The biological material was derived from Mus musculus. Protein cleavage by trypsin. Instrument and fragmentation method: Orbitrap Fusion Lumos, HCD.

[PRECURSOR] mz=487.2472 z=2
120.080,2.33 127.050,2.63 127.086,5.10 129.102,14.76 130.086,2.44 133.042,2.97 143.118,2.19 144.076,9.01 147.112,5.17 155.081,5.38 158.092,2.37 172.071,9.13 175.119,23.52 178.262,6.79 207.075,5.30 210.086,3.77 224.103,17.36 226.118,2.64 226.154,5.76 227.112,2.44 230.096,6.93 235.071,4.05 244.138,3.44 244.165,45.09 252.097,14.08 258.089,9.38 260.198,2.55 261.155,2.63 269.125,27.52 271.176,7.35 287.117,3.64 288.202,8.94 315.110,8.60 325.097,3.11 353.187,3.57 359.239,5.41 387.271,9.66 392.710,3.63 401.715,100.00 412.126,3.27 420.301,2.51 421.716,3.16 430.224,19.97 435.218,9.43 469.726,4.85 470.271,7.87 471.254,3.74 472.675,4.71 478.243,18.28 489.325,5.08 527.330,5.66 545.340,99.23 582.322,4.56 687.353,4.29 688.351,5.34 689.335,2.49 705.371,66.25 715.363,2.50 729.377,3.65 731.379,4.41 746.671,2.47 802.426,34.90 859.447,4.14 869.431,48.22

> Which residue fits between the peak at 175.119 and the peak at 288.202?
Gap 113.083: leucine or isoleucine (L/I), residue mass 113.084.

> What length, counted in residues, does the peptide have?
A total of 9 residues.

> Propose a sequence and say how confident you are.
NGPC(+57.02)GTVLR
Match confidence: 0.99

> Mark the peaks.
int. GP-CO: 127.086
immonium C(cam): 133.042
a2: 144.076
int. GP: 155.081
y1-NH3: 158.092
b2: 172.071
y1: 175.119
int. PC(+57.02)-CO: 230.096
b3-NH3: 252.097
int. PC(+57.02): 258.089
b3: 269.125
y2-NH3: 271.176
y2: 288.202
int. GPC(+57.02): 315.110
y6^2: 353.187
y3: 387.271
y7-H2O^2: 392.710
y7^2: 401.715
b4-NH3: 412.126
y8-NH3^2: 421.716
y8^2: 430.224
precursor-H2O^2: 478.243
y5-H2O: 527.330
y5: 545.340
y6-H2O: 687.353
y6: 705.371
y7: 802.426
y8: 859.447

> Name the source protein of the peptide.
Uromodulin (Umod, Q91X17), residues 387 to 395.

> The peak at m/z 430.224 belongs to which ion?
The peak at m/z 430.224 comes from y8^2, that is, the last 8 residues (GPCGTVLR), charge 2+.

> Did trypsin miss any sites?
No missed sites.